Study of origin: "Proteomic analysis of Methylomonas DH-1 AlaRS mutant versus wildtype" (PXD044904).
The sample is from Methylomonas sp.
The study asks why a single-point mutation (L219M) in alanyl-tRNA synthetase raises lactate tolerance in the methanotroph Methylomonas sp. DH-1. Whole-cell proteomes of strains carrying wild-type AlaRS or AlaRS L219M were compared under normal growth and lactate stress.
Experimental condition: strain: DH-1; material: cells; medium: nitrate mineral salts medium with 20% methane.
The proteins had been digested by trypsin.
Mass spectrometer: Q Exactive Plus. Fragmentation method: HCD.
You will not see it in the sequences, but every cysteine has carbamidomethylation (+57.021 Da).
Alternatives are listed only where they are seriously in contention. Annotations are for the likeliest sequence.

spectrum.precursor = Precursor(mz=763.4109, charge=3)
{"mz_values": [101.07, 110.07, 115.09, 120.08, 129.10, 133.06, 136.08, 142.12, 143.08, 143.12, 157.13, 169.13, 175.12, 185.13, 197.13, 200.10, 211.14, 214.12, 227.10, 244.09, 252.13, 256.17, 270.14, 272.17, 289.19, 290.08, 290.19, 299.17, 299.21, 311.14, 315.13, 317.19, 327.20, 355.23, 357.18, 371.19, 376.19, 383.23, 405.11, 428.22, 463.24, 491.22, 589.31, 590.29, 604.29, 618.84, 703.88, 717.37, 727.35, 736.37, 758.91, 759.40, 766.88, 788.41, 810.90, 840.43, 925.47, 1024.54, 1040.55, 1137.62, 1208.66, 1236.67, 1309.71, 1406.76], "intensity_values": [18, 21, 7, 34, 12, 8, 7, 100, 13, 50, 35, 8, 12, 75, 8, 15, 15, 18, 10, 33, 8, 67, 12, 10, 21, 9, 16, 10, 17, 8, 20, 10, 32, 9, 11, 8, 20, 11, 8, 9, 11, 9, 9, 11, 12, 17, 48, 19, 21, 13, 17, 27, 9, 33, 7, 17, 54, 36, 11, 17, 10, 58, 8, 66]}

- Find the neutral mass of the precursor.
  2287.211 Da, found by subtracting 1.00728 from the m/z and multiplying the difference by 3.

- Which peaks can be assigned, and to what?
  101.07 (imm. Q), 110.07 (imm. H), 115.09 (internal-AA-CO), 143.08 (internal-AA), 157.13 (a2), 175.12 (y1), 185.13 (b2), 200.10 (internal-QA), 214.12 (y4-NH3++), 244.09 (internal-DQ), 252.13 (internal-PTA-H2O), 256.17 (b3), 270.14 (internal-PTA), 272.17 (y2), 299.21 (a4), 315.13 (internal-DQA), 327.20 (b4), 357.18 (internal-LDQ), 371.19 (internal-AALD), 383.23 (internal-PTAI), 428.22 (internal-ALDQ), 463.24 (y8++), 604.29 (y5), 703.88 (y13++), 717.37 (y6), 758.91 (y14-H2O++), 759.40 (y14-NH3++), 788.41 (y7), 925.47 (y8), 1024.54 (y9), 1137.62 (y10), 1208.66 (y11), 1309.71 (y12), 1406.76 (y13)

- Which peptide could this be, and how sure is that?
    LAAALDQAQPTAIVHALCATPR | 0.99

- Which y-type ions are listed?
  y1, y2, y5, y6, y7, y8, y9, y10, y11, y12 and y13.